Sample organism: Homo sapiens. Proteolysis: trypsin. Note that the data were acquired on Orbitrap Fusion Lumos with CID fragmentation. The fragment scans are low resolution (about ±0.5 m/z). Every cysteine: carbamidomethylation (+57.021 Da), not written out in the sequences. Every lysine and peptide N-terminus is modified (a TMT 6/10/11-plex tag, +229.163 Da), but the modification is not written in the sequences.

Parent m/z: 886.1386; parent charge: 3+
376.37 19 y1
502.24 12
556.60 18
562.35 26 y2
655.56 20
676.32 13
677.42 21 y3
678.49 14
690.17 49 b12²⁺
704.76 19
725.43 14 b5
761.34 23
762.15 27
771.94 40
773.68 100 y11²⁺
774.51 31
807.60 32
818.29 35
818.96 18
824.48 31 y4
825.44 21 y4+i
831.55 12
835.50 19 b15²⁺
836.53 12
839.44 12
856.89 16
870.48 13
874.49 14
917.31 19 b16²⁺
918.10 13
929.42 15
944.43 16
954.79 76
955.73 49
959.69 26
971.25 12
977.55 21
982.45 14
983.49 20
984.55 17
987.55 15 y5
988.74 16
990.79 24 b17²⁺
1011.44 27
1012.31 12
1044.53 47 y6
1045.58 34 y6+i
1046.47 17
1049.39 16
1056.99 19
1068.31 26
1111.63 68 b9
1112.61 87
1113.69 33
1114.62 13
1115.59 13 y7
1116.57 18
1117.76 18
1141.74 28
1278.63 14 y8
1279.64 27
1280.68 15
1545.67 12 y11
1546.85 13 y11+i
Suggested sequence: ADPIVGSLEPGIYAGYFDWK (prob. 0.99)
Modified residues: only the fixed ones; Molecular formula: C121[13C]8H188N24[15N]2O34; Theoretical neutral mass: 2655.3990 Da; Error: -1.9 ppm; Cleavages seen: 10 of 19; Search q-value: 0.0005; Protein match: Exocyst complex component 2 (EXOC2, Q96KP1); Protein's organism: Homo sapiens; Neutral mass: 2655.394 Da; Order not shown by the fragments: A1-V5, G6-E9, P10-I12